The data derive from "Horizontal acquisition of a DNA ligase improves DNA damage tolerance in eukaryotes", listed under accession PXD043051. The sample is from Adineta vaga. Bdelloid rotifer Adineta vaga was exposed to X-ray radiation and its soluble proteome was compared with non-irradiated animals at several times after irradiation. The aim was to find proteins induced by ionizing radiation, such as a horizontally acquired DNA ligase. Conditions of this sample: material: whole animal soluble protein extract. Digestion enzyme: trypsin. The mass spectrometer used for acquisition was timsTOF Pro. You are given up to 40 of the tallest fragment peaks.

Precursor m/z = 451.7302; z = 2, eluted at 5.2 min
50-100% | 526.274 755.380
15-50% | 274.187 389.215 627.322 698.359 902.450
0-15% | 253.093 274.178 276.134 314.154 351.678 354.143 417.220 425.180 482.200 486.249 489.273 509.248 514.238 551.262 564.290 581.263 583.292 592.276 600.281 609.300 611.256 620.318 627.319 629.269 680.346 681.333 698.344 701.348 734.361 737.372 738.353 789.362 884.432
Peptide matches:
1. FGATHDVR: 0.99
Modified residues: none; Theoretical neutral mass: 901.4406 Da; Mass error: +5.8 ppm; Bonds covered: 6 of 7; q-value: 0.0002; Neutral mass: 901.446 Da
Explained peaks:
m/z 755.380: y7
m/z 526.274: y4
m/z 627.322: y5
m/z 698.359: y6
m/z 274.187: y2
m/z 389.215: y3
m/z 902.450: p
m/z 737.372: y7-H2O
m/z 629.269: b6
m/z 738.353: y7-NH3
m/z 509.248: y4-NH3
m/z 354.143: internal-THD
m/z 680.346: y6-H2O
m/z 425.180: internal-ATHD
m/z 681.333: y6-NH3
m/z 276.134: b3
m/z 611.256: b6-H2O
m/z 486.249: a5
m/z 253.093: internal-HD
m/z 514.238: b5